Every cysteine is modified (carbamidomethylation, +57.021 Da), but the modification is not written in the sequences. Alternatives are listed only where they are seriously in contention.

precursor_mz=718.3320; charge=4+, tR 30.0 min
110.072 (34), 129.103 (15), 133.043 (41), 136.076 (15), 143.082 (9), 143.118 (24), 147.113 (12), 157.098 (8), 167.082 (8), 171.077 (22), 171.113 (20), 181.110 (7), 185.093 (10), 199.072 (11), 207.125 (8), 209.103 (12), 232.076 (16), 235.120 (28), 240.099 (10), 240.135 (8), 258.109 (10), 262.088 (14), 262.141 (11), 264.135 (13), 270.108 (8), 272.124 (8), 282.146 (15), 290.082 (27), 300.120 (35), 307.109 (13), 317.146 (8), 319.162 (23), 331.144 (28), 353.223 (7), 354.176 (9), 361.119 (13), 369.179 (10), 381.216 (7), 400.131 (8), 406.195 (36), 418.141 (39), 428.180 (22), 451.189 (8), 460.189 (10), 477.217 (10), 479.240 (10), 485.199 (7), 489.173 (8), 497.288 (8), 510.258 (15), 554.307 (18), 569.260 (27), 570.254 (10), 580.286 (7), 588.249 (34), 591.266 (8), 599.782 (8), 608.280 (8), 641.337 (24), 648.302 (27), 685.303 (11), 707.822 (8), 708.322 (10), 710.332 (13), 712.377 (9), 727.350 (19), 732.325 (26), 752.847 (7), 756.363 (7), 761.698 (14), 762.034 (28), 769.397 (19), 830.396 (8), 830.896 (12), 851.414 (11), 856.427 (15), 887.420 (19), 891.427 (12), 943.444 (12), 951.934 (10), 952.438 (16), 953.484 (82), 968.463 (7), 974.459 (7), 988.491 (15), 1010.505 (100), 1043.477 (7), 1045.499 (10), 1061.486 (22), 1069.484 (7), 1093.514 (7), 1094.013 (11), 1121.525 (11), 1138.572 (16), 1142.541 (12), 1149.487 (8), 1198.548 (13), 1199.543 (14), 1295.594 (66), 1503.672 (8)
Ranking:
1. VACEQPPSVENGVAHPHSEIYYSGDK (prob. 99%)
Mods: only the fixed ones
Calculated mass: 2869.2977 Da
Backbone bonds with an ion: 18 of 25
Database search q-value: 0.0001
Peaks accounted for: 147.11 = y1, 262.14 = y2, 319.16 = y3, 406.20 = y4, 569.26 = y5, 732.33 = y6, 974.46 = y8, 1061.49 = y9, 1198.55 = y10, 599.78 = y10(2+), 1295.59 = y11, 648.30 = y11(2+), 830.40 = y15(2+), 887.42 = y16(2+), 951.93 = y17(2+), 1093.51 = y20(2+), 761.70 = y21(3+), 171.11 = b2, 331.14 = b3, 460.19 = b4, 588.25 = b5, 685.30 = b6, 968.46 = b9, 129.10 = y1-H2O, 1043.48 = y9-H2O, 591.27 = y10-NH3(2+), 707.82 = y12-H2O(2+), 708.32 = y12-NH3(2+), 1142.54 = b21-H2O(2+), 143.12 = a2, 264.14 = internal-PPS-H2O, 282.15 = internal-PPS, 361.12 = internal-ACE, 381.22 = internal-PPSV, 400.13 = internal-CEQ-H2O, 418.14 = internal-CEQ, 510.26 = internal-PPSVE, 727.35 = internal-PHSEIY, 110.07 = imm. H, 133.04 = imm. C(cam), 136.08 = imm. Y, 762.03 = y21(3+) 13C, 830.90 = y15(2+) 13C, 952.44 = y17(2+) 13C, 1094.01 = y20(2+) 13C, 1199.54 = y10 13C

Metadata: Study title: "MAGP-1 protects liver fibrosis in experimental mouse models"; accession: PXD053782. organism=Mus musculus. Conditions of this sample: material: liver extracellular matrix scaffold; genotype: wild type (Mfap2+/+ littermate); treatment: carbon tetrachloride (CCl4) injection; time: 8 weeks of CCl4; extract: decellularized insoluble matrix, in-solution digest. The protein sample was treated with trypsin for digestion. The mass spectrometer used was LTQ Orbitrap Elite, with HCD as the fragmentation method.